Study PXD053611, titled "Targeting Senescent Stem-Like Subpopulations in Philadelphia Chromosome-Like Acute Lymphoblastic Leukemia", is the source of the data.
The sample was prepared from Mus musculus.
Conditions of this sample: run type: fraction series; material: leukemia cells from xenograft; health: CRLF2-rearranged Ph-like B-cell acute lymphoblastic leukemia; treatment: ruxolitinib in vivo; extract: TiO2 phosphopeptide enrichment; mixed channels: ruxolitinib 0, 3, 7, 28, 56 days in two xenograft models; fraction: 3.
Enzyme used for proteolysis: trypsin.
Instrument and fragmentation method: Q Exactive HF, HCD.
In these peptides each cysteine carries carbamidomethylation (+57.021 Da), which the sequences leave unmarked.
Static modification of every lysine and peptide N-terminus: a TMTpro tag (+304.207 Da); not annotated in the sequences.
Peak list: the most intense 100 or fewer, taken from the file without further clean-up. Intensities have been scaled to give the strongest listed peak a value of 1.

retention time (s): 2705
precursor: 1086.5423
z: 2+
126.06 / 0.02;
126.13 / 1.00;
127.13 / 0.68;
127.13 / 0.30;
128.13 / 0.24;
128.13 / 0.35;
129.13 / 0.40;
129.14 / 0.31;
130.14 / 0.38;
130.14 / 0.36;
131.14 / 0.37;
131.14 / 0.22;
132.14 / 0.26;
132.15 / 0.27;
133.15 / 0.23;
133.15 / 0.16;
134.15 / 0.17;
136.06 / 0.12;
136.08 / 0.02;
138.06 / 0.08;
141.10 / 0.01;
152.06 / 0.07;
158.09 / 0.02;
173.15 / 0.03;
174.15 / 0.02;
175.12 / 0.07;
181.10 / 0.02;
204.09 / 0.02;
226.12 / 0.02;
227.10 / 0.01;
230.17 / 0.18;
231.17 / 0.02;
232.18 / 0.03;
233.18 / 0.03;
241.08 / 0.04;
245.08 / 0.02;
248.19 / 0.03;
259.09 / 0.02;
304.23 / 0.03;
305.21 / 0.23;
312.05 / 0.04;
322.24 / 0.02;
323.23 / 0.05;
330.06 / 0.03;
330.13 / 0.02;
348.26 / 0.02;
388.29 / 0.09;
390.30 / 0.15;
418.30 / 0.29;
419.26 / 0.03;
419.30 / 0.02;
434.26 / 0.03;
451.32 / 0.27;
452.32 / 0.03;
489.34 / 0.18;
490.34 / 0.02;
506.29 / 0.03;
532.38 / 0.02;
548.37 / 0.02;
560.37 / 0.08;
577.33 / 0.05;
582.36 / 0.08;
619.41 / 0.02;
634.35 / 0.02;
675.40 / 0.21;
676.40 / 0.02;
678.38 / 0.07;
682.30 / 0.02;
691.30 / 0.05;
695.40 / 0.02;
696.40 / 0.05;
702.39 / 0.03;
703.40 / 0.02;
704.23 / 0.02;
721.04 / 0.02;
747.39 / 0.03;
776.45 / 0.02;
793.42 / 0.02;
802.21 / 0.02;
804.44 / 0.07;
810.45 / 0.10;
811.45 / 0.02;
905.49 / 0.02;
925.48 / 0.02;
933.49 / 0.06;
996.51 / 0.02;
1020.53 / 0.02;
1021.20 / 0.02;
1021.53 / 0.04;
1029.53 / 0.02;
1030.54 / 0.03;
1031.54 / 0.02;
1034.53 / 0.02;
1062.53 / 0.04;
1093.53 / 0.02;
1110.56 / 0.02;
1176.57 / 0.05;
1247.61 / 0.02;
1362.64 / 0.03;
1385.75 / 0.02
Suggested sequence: LAADEEENADNNMK (firm, 99%)
Precursor mass error: +1.8 ppm; Bonds covered: 13 of 13; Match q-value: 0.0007; Measured neutral mass: 2171.070 Da
Peak annotations:
y1: 451.32
y2: 582.36
y3: 696.40
y4: 810.45
y5: 925.48
y6: 996.51
y7: 1110.56
b1: 418.30
b2: 489.34
b3: 560.37
b4: 675.40
b5: 804.44
b6: 933.49
b7: 1062.53
b8: 1176.57
b9: 1247.61
b10: 1362.64
y4-NH3: 793.42
y7-NH3: 1093.53
a1: 390.30
a3: 532.38
a5: 776.45
a6: 905.49
a7: 1034.53
int EE-H2O: 241.08
int DE: 245.08
int EE: 259.09
whole tag: 305.21
reporter ion: 126.13
reporter ion: 127.13
reporter ion: 127.13
reporter ion: 128.13
reporter ion: 128.13
reporter ion: 129.13
reporter ion: 129.14
reporter ion: 130.14
reporter ion: 130.14
reporter ion: 131.14
reporter ion: 131.14
reporter ion: 132.14
reporter ion: 132.15
reporter ion: 133.15
reporter ion: 133.15
reporter ion: 134.15
b1 M+1: 419.30
y1 M+1: 452.32
b2 M+1: 490.34
b4 M+1: 676.40
y4 M+1: 811.45